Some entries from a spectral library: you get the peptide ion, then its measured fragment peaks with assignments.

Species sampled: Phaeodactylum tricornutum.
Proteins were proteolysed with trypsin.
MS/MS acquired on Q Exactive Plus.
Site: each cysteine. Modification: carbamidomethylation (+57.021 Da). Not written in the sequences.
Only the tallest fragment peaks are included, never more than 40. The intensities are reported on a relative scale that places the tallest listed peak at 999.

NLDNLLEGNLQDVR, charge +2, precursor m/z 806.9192
mz 120.081 | rel_int 999
mz 129.102 | rel_int 539
mz 130.087 | rel_int 132
mz 136.076 | rel_int 605
mz 141.102 | rel_int 136
mz 143.118 | rel_int 374
mz 147.113 | rel_int 161
mz 155.117 | rel_int 145
mz 159.091 | rel_int 192
mz 171.112 | rel_int 146
mz 173.128 | rel_int 125
mz 175.119 | rel_int 508 | ann y1
mz 181.097 | rel_int 259
mz 183.113 | rel_int 248
mz 183.149 | rel_int 141
mz 197.129 | rel_int 147
mz 199.107 | rel_int 128
mz 200.139 | rel_int 782 | ann a2
mz 201.123 | rel_int 204
mz 211.107 | rel_int 161 | ann b2-17
mz 213.087 | rel_int 209
mz 215.138 | rel_int 170
mz 228.134 | rel_int 537 | ann b2
mz 230.078 | rel_int 190 | ann internal-DN
mz 230.113 | rel_int 617
mz 244.129 | rel_int 228
mz 249.123 | rel_int 200
mz 274.186 | rel_int 640 | ann y2
mz 277.118 | rel_int 267
mz 294.181 | rel_int 131
mz 343.161 | rel_int 304 | ann b3
mz 457.199 | rel_int 146 | ann b4
mz 525.271 | rel_int 130
mz 570.294 | rel_int 161 | ann b5
mz 784.408 | rel_int 132
mz 801.420 | rel_int 560 | ann y7
mz 930.462 | rel_int 611 | ann y8
mz 1043.546 | rel_int 574 | ann y9
mz 1270.681 | rel_int 158 | ann y11
mz 1385.703 | rel_int 228 | ann y12
Confidence in the match: high, 99%

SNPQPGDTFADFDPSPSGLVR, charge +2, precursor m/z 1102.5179
mz 175.118 | rel_int 82 | ann y1
mz 198.123 | rel_int 71 | ann internal-PQ-28
mz 202.082 | rel_int 102 | ann b2
mz 226.118 | rel_int 561 | ann internal-PQ
mz 270.107 | rel_int 67 | ann internal-PGD
mz 282.107 | rel_int 30 | ann b3-17
mz 299.134 | rel_int 44 | ann b3
mz 316.161 | rel_int 80
mz 371.157 | rel_int 29 | ann internal-PGDT
mz 410.165 | rel_int 53 | ann b4-17
mz 495.218 | rel_int 31 | ann internal-PQPGD
mz 518.228 | rel_int 29
mz 589.260 | rel_int 28 | ann internal-PGDTFA
mz 628.377 | rel_int 75 | ann y6
mz 704.287 | rel_int 75
mz 812.460 | rel_int 999 | ann y8
mz 842.414 | rel_int 34
mz 880.426 | rel_int 24
mz 889.421 | rel_int 165 | ann y17^2
mz 927.492 | rel_int 63 | ann y9
mz 943.461 | rel_int 38
mz 944.450 | rel_int 33 | ann y18-18^2
mz 966.381 | rel_int 115
mz 993.462 | rel_int 29 | ann y19-17^2
mz 1001.977 | rel_int 37 | ann y19^2
mz 1072.502 | rel_int 25
mz 1074.558 | rel_int 124 | ann y10
mz 1159.535 | rel_int 80
mz 1189.583 | rel_int 82 | ann y11
mz 1191.487 | rel_int 26
mz 1260.620 | rel_int 95 | ann y12
mz 1306.596 | rel_int 74
mz 1407.687 | rel_int 55 | ann y13
mz 1453.665 | rel_int 45
mz 1508.735 | rel_int 80 | ann y14
mz 1554.695 | rel_int 25
mz 1623.758 | rel_int 28 | ann y15
mz 1680.790 | rel_int 28 | ann y16
mz 1759.830 | rel_int 23 | ann y17-18
mz 1777.836 | rel_int 416 | ann y17
Confidence in the match: high, 99%

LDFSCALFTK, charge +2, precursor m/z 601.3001
mz 84.045 | rel_int 77
mz 84.081 | rel_int 145 | ann Imm-K-17
mz 86.097 | rel_int 999 | ann Imm-L/I
mz 101.071 | rel_int 63
mz 102.055 | rel_int 48
mz 110.072 | rel_int 64
mz 120.081 | rel_int 675 | ann Imm-F
mz 129.102 | rel_int 275 | ann y1-18
mz 130.086 | rel_int 62 | ann y1-17
mz 136.075 | rel_int 184
mz 143.118 | rel_int 70
mz 147.113 | rel_int 110 | ann y1
mz 157.133 | rel_int 49
mz 159.091 | rel_int 80
mz 175.119 | rel_int 183
mz 183.113 | rel_int 94
mz 185.164 | rel_int 67
mz 201.123 | rel_int 160 | ann a2
mz 207.113 | rel_int 53 | ann internal-FS-28
mz 215.139 | rel_int 138
mz 229.117 | rel_int 164 | ann b2
mz 235.107 | rel_int 72 | ann internal-FS
mz 242.186 | rel_int 78
mz 243.134 | rel_int 124
mz 248.160 | rel_int 85 | ann y2
mz 257.160 | rel_int 46
mz 304.160 | rel_int 132
mz 319.106 | rel_int 54 | ann internal-SCA
mz 345.158 | rel_int 45 | ann internal-CAL
mz 395.230 | rel_int 96 | ann y3
mz 508.314 | rel_int 46 | ann y4
mz 579.348 | rel_int 46 | ann y5
mz 631.342 | rel_int 89
mz 739.385 | rel_int 88 | ann y6
mz 746.365 | rel_int 86
mz 826.412 | rel_int 126 | ann y7
mz 859.447 | rel_int 80
mz 958.515 | rel_int 46
mz 973.482 | rel_int 64 | ann y8
mz 1088.511 | rel_int 53 | ann y9
Confidence in the match: high, 99%

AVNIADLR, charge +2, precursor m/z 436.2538
mz 70.065 | rel_int 259
mz 72.081 | rel_int 667 | ann Imm-V
mz 74.060 | rel_int 34
mz 84.044 | rel_int 40
mz 84.081 | rel_int 117
mz 86.096 | rel_int 720 | ann Imm-L/I
mz 87.055 | rel_int 169 | ann Imm-N
mz 88.039 | rel_int 57 | ann Imm-D
mz 98.984 | rel_int 35
mz 102.055 | rel_int 34
mz 110.071 | rel_int 62
mz 115.086 | rel_int 38
mz 120.080 | rel_int 186
mz 129.102 | rel_int 152
mz 136.075 | rel_int 172
mz 143.117 | rel_int 999 | ann a2
mz 147.112 | rel_int 60
mz 155.117 | rel_int 78
mz 158.091 | rel_int 55 | ann y1-17
mz 171.112 | rel_int 325 | ann b2
mz 175.118 | rel_int 220 | ann y1
mz 183.112 | rel_int 55
mz 185.163 | rel_int 61
mz 200.138 | rel_int 621 | ann internal-NI-28
mz 214.117 | rel_int 51 | ann internal-VN
mz 223.106 | rel_int 41
mz 228.133 | rel_int 142 | ann internal-NI
mz 261.154 | rel_int 103
mz 271.174 | rel_int 50 | ann y2-17
mz 284.195 | rel_int 76
mz 285.154 | rel_int 149 | ann b3
mz 288.201 | rel_int 772 | ann y2
mz 334.172 | rel_int 41
mz 403.227 | rel_int 56 | ann y3
mz 474.264 | rel_int 166 | ann y4
mz 544.341 | rel_int 45
mz 587.347 | rel_int 72 | ann y5
mz 643.411 | rel_int 47
mz 684.361 | rel_int 65 | ann y6-17
mz 701.389 | rel_int 277 | ann y6
Confidence in the match: high, 99%

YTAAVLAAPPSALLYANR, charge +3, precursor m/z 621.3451
mz 129.102 | rel_int 198
mz 136.075 | rel_int 582 | ann Imm-Y
mz 143.118 | rel_int 150
mz 157.133 | rel_int 111 | ann internal-LA-28
mz 159.091 | rel_int 149
mz 175.119 | rel_int 406 | ann y1
mz 185.128 | rel_int 171 | ann internal-LA
mz 192.101 | rel_int 218
mz 237.123 | rel_int 193 | ann a2
mz 242.149 | rel_int 151 | ann internal-AAV
mz 244.129 | rel_int 125 | ann internal-TAA
mz 247.107 | rel_int 211 | ann b2-18
mz 264.134 | rel_int 160 | ann internal-PPS-18
mz 265.117 | rel_int 135 | ann b2
mz 282.144 | rel_int 155 | ann internal-PPS
mz 318.144 | rel_int 236 | ann b3-18
mz 325.188 | rel_int 129
mz 335.171 | rel_int 165
mz 353.182 | rel_int 160 | ann internal-APPS
mz 360.197 | rel_int 309 | ann y3
mz 407.192 | rel_int 193 | ann b4
mz 438.270 | rel_int 158
mz 466.265 | rel_int 127 | ann internal-PPSAL
mz 502.780 | rel_int 243 | ann y9^2
mz 506.259 | rel_int 149 | ann b5
mz 523.261 | rel_int 999 | ann y4
mz 542.300 | rel_int 144 | ann y10-18^2
mz 551.304 | rel_int 979 | ann y10^2
mz 619.339 | rel_int 120 | ann b6
mz 636.345 | rel_int 735 | ann y5
mz 690.383 | rel_int 129 | ann b7
mz 740.402 | rel_int 135
mz 743.408 | rel_int 114 | ann b8-18
mz 749.428 | rel_int 316 | ann y6
mz 761.421 | rel_int 122 | ann b8
mz 820.465 | rel_int 228 | ann y7
mz 869.481 | rel_int 147
mz 907.496 | rel_int 395 | ann y8
mz 1004.550 | rel_int 996 | ann y9
mz 1101.601 | rel_int 392 | ann y10
Confidence in the match: high, 99%